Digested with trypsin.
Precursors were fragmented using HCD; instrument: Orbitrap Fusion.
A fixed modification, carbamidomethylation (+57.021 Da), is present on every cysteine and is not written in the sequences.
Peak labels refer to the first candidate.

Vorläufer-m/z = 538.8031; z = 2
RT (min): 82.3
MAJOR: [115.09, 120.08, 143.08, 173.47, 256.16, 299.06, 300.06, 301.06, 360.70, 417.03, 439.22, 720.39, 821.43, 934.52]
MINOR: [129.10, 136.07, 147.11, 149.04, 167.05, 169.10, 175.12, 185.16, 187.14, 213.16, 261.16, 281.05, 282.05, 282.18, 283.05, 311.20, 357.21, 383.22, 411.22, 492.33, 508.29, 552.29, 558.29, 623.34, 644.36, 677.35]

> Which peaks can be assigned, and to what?
147.11 y1, 439.22 y3, 552.29 y4, 623.34 y5, 720.39 y6, 360.70 y6++, 821.43 y7, 411.22 y7++, 934.52 y8, 143.08 b1, 256.16 b2, 357.21 b3, 129.10 y1-H2O, 115.09 a1, 169.10 int PA, 282.18 int PAL, 136.07 imm. Y

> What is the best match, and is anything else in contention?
{"(carb)-VLTPALYEK": 0.85}

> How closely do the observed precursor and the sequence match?
Theory gives m/z 538.8030; the error is then +0.3 ppm.